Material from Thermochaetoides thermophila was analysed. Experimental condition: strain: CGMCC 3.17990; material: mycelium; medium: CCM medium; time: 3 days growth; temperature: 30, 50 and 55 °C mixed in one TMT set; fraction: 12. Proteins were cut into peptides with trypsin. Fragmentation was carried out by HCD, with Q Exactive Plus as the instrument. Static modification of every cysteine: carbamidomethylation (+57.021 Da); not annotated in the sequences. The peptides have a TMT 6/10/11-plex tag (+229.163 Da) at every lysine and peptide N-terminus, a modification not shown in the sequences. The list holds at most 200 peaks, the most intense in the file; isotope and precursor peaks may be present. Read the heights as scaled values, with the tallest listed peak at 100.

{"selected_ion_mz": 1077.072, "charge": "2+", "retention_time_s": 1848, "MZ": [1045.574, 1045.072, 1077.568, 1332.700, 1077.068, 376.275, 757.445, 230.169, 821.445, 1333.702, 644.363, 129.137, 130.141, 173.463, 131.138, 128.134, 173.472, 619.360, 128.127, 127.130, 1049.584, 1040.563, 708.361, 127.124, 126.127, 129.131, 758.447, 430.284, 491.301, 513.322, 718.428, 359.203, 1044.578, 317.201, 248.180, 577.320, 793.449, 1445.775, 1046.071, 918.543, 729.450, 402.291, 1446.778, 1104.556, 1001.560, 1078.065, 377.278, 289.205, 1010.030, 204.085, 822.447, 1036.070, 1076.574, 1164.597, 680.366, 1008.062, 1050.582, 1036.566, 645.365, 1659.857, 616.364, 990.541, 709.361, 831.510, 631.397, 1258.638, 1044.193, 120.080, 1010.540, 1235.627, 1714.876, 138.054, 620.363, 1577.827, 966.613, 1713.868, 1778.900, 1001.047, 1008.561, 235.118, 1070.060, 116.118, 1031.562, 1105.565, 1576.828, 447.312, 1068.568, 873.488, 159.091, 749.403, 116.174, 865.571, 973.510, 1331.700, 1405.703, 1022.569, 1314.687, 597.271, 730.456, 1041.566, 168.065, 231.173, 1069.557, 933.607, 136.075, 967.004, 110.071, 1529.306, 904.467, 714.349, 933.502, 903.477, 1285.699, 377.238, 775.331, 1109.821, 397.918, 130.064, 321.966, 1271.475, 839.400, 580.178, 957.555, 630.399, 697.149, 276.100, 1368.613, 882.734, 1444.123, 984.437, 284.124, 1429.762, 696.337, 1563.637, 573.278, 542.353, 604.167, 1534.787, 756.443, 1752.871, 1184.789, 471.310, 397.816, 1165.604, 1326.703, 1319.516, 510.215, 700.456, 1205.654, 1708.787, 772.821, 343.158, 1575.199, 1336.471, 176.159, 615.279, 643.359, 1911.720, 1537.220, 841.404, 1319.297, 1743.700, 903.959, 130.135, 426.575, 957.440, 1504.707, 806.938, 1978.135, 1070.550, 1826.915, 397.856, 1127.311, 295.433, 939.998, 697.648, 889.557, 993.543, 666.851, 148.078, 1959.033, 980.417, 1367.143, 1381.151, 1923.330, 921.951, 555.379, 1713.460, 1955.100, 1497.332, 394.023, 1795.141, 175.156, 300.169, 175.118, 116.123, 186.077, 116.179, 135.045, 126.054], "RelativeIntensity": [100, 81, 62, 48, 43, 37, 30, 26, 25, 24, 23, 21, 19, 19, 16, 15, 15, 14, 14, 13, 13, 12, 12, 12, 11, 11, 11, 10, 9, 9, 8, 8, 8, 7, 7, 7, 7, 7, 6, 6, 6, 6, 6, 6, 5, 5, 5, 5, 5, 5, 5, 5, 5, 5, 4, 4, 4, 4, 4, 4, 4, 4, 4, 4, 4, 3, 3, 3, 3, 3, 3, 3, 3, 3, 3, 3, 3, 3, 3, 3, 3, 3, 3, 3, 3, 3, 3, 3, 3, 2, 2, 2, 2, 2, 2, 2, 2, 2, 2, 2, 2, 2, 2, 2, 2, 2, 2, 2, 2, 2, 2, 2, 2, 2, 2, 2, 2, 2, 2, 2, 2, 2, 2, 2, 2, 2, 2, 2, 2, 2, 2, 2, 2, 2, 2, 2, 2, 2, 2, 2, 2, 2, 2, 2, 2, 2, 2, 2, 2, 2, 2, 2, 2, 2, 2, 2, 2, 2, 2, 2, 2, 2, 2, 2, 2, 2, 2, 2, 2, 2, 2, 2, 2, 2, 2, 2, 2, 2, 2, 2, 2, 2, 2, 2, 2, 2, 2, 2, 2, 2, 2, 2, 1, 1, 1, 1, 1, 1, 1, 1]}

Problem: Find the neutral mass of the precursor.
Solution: M = (m/z − 1.00728) × 2 = 2152.129 Da.

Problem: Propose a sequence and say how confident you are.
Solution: SLM(ox)MLPADMSLVQDK
Probability: 99%

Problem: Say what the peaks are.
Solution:
376.275	y1+
491.301	y2+
619.360	y3+
718.428	y4+
831.510	y5+
918.543	y6+
1049.584	y7+
1332.700	y10+
666.851	y10++
1445.775	y11+
1576.828	y12+
317.201	b1+
430.284	b2+
577.320	b3+
708.361	b4+
821.445	b5+
1104.556	b8+
1534.787	b12+
1314.687	y10-H2O+
1659.857	y13-CH4SO+
513.322	b3-CH4SO+
644.363	b4-CH4SO+
757.445	b5-CH4SO+
1040.563	b8-CH4SO+
1258.638	b10-CH4SO+
1713.868	b14-CH4SO+
289.205	a1+
402.291	a2+
680.366	a4+
793.449	a5+
1045.072	p-CH4SO++
1068.568	p-NH3++
1077.068	p++
284.124	int. PAD
343.158	int. VQD
615.279	int. PADMSL
230.169	intact tag
126.127	reporter
127.124	reporter
127.130	reporter
128.127	reporter
128.134	reporter
129.131	reporter
129.137	reporter
130.135	reporter
130.141	reporter
131.138	reporter
231.173	intact tag iso1
377.278	y1+ iso1
620.363	y3+ iso1
645.365	b4-CH4SO+ iso1
709.361	b4+ iso1
758.447	b5-CH4SO+ iso1
822.447	b5+ iso1
1041.566	b8-CH4SO+ iso1
1045.574	p-CH4SO++ iso1
1046.071	p-CH4SO++ iso2
1050.582	y7+ iso1
1105.565	b8+ iso1
1333.702	y10+ iso1
1446.778	y11+ iso1
1577.827	y12+ iso1
1714.876	b14-CH4SO+ iso1
Another precursor seems to contribute: AGLYDQISQAYAAVDPSR, charge 2, m/z 1077.55; its peaks: y1+ 175.118, y3+ 359.203, b3+ 471.310, b5+ 749.403, b7+ 990.541, b8+ 1077.568, y13+ 1405.703